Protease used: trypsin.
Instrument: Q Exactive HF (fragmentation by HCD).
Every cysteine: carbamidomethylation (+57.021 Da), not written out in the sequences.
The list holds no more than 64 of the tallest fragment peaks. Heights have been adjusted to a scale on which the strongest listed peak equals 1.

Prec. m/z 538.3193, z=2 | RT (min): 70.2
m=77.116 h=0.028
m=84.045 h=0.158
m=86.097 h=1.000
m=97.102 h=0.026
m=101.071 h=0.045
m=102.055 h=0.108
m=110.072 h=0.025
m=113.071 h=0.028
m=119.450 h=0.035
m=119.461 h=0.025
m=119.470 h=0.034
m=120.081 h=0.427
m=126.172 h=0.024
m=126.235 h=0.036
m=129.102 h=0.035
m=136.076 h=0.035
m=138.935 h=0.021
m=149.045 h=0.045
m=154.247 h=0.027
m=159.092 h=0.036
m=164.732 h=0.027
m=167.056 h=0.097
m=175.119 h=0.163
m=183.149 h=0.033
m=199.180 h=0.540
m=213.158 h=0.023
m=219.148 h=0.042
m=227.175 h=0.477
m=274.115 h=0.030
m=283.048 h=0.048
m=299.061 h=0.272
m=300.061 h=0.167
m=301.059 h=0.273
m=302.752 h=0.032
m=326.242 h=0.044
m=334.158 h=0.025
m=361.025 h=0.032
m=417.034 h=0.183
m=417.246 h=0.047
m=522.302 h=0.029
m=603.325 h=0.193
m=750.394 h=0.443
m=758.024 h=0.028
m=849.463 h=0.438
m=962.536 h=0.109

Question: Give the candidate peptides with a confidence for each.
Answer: ILVFWIER, 99%

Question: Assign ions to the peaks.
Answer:
  86.097 immonium L/I
  199.180 a2
  227.175 b2
  750.394 y5
  849.463 y6
  120.081 immonium F
  603.325 y4
  175.119 y1
  84.045 immonium E-H2O
  102.055 immonium E
  417.246 y3
  326.242 b3
  159.092 immonium W
  334.158 int(FW)
  213.158 int(LV)